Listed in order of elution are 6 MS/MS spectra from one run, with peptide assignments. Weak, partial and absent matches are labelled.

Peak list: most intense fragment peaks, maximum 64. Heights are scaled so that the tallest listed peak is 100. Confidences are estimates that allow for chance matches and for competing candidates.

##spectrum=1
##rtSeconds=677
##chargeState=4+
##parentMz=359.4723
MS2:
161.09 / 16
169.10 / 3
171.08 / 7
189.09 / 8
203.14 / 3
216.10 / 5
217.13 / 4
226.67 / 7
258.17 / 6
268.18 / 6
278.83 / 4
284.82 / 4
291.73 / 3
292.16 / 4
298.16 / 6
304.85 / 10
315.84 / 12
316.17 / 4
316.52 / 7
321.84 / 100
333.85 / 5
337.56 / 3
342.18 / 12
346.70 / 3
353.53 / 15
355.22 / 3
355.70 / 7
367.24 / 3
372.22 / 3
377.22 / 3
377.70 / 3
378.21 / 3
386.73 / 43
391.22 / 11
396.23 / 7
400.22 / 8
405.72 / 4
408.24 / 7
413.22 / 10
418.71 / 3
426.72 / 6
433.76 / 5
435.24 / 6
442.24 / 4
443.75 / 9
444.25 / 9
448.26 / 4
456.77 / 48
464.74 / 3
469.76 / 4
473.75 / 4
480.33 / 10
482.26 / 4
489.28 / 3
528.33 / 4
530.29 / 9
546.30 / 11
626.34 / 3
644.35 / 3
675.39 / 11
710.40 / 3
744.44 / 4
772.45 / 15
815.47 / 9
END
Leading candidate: KRVLIAAHGNSLR 0.90
Chemical formula: C62H111N23O16
Share of listed intensity explained: 12%
Bonds covered: 6 of 12
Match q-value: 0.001
Ions assigned: 268.18 is b2-NH3, 342.18 is y6++, 355.22 is p-NH3++++, 367.24 is b3-NH3, 377.70 is y7++, 413.22 is y8++, 469.76 is y9++, 480.33 is b4-NH3, 489.28 is y4, 546.30 is y5
Probably mixed in: STNPFRPQK, 3+, precursor 358.86. Ions: 189.09 is b2, 372.22 is y3, 528.33 is y4, 675.39 is y5, 772.45 is y6

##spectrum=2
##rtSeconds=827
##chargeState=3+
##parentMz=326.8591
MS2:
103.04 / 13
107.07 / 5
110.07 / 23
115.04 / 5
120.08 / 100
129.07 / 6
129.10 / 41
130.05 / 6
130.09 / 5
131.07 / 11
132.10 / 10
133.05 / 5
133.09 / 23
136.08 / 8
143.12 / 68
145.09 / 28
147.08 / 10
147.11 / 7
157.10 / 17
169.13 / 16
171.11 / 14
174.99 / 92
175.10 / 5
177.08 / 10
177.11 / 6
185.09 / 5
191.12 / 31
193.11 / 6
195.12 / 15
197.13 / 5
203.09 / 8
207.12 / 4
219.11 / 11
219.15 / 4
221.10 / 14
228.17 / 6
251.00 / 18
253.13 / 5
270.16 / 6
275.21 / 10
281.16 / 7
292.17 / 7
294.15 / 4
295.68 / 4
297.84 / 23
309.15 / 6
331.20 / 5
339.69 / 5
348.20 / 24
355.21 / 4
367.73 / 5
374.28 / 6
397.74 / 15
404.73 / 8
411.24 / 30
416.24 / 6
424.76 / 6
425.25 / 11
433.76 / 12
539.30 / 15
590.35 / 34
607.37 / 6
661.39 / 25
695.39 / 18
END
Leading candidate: AVFASEVKK 0.99
Chemical formula: C45H75N11O13
Share of listed intensity explained: 34%
Bonds covered: 6 of 8
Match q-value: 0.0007
Ions assigned: 120.08 is immonium F, 129.10 is y1-H2O, 130.09 is y1-NH3, 143.12 is a2, 147.11 is y1, 171.11 is b2, 270.16 is y7+++, 275.21 is y2, 295.68 is y5++, 331.20 is y6++, 374.28 is y3, 404.73 is y7++, 590.35 is y5, 661.39 is y6

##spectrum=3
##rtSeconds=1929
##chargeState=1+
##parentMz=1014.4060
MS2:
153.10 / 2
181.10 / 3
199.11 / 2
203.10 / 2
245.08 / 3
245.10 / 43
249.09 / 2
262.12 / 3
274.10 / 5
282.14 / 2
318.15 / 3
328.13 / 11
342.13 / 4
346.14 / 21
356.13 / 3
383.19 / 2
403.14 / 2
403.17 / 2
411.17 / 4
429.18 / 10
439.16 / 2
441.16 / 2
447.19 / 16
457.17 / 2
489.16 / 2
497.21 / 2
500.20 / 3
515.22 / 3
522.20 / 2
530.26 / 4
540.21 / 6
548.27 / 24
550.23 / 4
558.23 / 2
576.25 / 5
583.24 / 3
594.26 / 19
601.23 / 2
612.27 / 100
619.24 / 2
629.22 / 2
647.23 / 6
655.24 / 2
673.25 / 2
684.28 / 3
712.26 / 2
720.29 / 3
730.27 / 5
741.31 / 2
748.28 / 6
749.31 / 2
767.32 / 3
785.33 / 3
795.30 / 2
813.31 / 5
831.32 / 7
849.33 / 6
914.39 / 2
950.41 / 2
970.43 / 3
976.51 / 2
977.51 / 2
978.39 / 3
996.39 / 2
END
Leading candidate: SADEPM[Oxidation]TTF 0.99
Chemical formula: C42H63N9O18S
Share of listed intensity explained: 77%
Bonds covered: 6 of 8
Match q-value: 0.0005
Ions assigned: 203.10 is int TT, 245.08 is int DE, 245.10 is int PM[Oxidation], 249.09 is int M[Oxidation]T, 274.10 is b3, 328.13 is int PM[Oxidation]T-H2O, 342.13 is int DEP, 346.14 is int PM[Oxidation]T, 403.14 is b4, 447.19 is int PM[Oxidation]TT, 489.16 is int DEPM[Oxidation], 497.21 is y4-H2O, 500.20 is b5, 515.22 is y4, 548.27 is y5-CH4SO, 583.24 is b6-CH4SO, 594.26 is y5-H2O, 612.27 is y5, 619.24 is a6, 629.22 is b6-H2O, 647.23 is b6, 684.28 is b7-CH4SO, 720.29 is a7, 730.27 is b7-H2O, 741.31 is y6, 748.28 is b7, 785.33 is b8-CH4SO, 831.32 is b8-H2O, 849.33 is b8, 950.41 is p-CH4SO, 996.39 is p-H2O

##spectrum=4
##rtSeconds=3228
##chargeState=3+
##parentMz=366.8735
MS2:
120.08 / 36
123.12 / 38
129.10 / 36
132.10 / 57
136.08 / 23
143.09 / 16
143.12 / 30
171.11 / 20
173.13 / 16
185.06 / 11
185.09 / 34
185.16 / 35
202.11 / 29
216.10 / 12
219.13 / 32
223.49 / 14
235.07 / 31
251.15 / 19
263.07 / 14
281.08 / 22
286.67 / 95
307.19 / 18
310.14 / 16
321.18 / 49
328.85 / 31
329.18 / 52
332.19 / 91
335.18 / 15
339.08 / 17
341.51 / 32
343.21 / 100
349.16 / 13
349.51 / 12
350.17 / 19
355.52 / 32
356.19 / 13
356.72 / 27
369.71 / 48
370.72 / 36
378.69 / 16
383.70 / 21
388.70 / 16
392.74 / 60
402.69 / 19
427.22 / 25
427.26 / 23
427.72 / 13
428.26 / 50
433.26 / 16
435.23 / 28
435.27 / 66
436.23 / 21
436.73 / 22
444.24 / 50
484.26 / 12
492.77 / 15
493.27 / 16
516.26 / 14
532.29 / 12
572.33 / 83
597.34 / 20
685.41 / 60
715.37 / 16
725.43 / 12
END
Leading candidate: LEGNFLHRL 0.30; alternatively LLNQKPEGSI 0.05; alternatively other 0.65
Ions assigned, taking the likeliest candidate: 120.08 is immonium F, 132.10 is y1, 329.18 is y8+++, 343.21 is y5++, 484.26 is b8++, 493.27 is y8++, 685.41 is y5

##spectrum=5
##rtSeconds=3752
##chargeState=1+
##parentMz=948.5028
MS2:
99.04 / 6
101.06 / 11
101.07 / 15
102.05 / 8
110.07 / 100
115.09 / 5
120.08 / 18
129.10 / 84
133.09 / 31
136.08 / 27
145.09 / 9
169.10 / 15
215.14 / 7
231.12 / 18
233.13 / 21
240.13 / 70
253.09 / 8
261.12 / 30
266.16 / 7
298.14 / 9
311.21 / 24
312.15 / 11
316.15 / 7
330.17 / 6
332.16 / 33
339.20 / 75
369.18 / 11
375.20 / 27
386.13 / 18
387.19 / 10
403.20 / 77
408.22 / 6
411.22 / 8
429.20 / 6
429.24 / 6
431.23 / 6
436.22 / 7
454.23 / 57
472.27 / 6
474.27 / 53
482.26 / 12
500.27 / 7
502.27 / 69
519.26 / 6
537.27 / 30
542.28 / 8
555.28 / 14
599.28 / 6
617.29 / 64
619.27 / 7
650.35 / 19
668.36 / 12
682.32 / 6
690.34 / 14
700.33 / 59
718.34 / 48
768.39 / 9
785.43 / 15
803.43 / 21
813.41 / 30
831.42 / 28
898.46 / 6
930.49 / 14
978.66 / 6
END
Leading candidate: YPAAVDTIV 0.99
Chemical formula: C44H69N9O14
Share of listed intensity explained: 61%
Bonds covered: 7 of 8
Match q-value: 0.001
Ions assigned: 136.08 is immonium Y, 233.13 is a2, 240.13 is int PAA, 261.12 is b2, 298.14 is int VDT-H2O, 312.15 is int DTI-H2O, 316.15 is int VDT, 330.17 is int DTI, 332.16 is b3, 339.20 is int PAAV, 375.20 is a4, 387.19 is int AVDT, 403.20 is b4, 429.24 is y4-H2O, 454.23 is int PAAVD, 474.27 is a5, 502.27 is b5, 555.28 is int PAAVDT, 599.28 is b6-H2O, 617.29 is b6, 690.34 is a7, 700.33 is b7-H2O, 718.34 is b7, 803.43 is a8, 813.41 is b8-H2O, 831.42 is b8, 930.49 is p-H2O

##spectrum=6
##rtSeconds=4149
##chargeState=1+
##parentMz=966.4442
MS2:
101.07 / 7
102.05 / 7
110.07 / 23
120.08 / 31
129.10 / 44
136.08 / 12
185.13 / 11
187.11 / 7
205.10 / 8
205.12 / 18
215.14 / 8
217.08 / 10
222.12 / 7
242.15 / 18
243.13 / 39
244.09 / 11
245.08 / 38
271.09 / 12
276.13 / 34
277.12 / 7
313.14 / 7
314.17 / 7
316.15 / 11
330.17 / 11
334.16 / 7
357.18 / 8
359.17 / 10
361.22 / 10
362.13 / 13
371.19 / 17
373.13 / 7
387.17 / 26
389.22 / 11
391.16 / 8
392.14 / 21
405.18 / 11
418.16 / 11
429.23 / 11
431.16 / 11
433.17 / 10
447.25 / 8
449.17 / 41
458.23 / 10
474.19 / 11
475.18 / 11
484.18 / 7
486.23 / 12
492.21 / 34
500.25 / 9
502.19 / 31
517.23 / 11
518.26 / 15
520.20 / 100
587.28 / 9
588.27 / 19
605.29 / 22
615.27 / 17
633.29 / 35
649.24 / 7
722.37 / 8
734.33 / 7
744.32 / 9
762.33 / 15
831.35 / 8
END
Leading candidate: DEFGALESV 0.99
Chemical formula: C42H63N9O17
Share of listed intensity explained: 66%
Bonds covered: 6 of 8
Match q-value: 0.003
Ions assigned: 102.05 is immonium E, 120.08 is immonium F, 185.13 is int AL, 187.11 is y2-H2O, 205.10 is int FG, 205.12 is y2, 215.14 is int LE-CO, 217.08 is a2, 242.15 is int GAL, 243.13 is int LE, 245.08 is b2, 276.13 is int FGA, 277.12 is int EF, 314.17 is int ALE, 316.15 is y3-H2O, 330.17 is int LES, 334.16 is y3, 371.19 is int GALE, 389.22 is int FGAL, 392.14 is b3, 405.18 is int EFGA, 429.23 is y4-H2O, 431.16 is b4-H2O, 447.25 is y4, 449.17 is b4, 492.21 is a5, 502.19 is b5-H2O, 520.20 is b5, 605.29 is a6, 615.27 is b6-H2O, 633.29 is b6, 722.37 is y7, 734.33 is a7, 744.32 is b7-H2O, 762.33 is b7, 831.35 is b8-H2O

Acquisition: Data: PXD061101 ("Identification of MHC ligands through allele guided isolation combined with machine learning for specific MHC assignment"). Sample source (organism): Homo sapiens. Recorded for this sample: strain: LP-1; material: cell line MHC class I immunopeptides; extract: 35% acetonitrile C18 elution. Peptides analyzed as is, no protease digest. These are HCD spectra acquired on Q Exactive.